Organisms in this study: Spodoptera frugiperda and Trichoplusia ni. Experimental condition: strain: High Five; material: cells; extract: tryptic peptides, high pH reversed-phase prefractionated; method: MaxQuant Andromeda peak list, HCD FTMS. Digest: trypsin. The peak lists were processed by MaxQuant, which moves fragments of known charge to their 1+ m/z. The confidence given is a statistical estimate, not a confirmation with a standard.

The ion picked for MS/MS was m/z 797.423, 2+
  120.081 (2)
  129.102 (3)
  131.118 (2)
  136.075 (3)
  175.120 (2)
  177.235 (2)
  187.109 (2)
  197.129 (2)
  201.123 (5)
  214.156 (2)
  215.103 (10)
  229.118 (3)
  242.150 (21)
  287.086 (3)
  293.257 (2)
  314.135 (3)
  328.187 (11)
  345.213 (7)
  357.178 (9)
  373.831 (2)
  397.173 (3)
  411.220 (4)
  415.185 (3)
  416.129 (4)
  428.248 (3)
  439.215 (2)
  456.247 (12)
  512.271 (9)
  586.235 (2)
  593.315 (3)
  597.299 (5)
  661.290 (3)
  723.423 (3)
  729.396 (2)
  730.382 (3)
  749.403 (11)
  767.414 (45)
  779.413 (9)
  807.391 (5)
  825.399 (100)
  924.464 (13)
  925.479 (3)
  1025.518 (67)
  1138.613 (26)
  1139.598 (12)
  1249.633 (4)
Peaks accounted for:
411.220: y(3) +YTK
512.271: y(4) +T
825.399: y(7) +PSE
924.464: y(8) +V
1025.518: y(9) +T
1138.613: y(10) +I
215.103: b(2) +VD
328.187: b(3) +L
456.247: b(4) +Q
129.102: y(1)-H2O
807.391: y(7)-H2O
1249.633: y(11)-NH3
439.215: b(4)-NH3
187.109: a(2)
428.248: a(4)
197.129: int(VP)
201.123: int(TV)
214.156: int(LQ-CO)
229.118: int(DL)
242.150: int(LQ)
314.135: int(PSE)
357.178: int(DLQ)
415.185: int(PSET)
136.075: imm. Y
Peptide call: VDLQITVPSETYTK
Confidence: confident, 99%
Theoretical neutral mass: 1592.8298 Da
Matched intensity: 71%
Bonds covered: 8 of 13
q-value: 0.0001
Precursor neutral mass: 1592.831 Da